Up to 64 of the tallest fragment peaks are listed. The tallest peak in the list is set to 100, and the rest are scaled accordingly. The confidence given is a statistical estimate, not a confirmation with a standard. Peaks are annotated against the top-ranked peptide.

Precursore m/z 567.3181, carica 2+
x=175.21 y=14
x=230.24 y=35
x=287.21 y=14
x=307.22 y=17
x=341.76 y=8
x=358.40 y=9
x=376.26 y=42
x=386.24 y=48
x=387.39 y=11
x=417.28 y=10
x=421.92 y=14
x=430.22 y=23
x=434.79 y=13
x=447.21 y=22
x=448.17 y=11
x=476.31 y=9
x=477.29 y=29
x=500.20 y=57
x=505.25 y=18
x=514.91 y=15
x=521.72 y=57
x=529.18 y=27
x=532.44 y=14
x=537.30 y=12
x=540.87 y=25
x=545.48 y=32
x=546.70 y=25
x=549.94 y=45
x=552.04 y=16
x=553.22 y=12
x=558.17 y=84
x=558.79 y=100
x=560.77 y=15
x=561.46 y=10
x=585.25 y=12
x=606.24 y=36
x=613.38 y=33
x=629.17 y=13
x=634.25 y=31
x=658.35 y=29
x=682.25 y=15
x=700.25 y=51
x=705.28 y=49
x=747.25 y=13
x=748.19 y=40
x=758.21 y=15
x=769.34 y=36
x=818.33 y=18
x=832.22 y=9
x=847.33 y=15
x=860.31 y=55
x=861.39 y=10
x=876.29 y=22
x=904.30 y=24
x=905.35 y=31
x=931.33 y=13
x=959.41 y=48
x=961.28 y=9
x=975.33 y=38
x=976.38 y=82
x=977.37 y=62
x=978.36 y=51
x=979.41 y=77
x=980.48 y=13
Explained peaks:
175.21,y1 +R
634.25,y5
748.19,y6 +N
847.33,y7 +V
287.21,b1 +(tmt)-G
386.24,b2 +V
500.20,b3 +N
613.38,b4 +L
700.25,b5 +S
860.31,b6 +C(cam)
959.41,b7 +V
682.25,b5-H2O
558.17,precursor-H2O^2
387.39,b2 isotope
861.39,b6 isotope
Match: (tmt)-GVNLSC(cam)VR (0.99)
Molecular formula: C44[13C]4H85N14[15N]O14S
Monoisotopic mass: 1132.6226 Da
Matched intensity: 29%
Bonds covered: 7 of 7
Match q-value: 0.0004
Source protein: Disco-interacting protein 2 homolog A (Dip2a, Q8BWT5)
Position in protein: 1221-1228
Taxon: Mus musculus
Precursor neutral mass: 1132.622 Da
Order taken from the database: none

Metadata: The origin of the sample is Mus musculus. Protease used: trypsin. These are CID spectra. Fragment masses are of low resolution, good to about 0.5 m/z.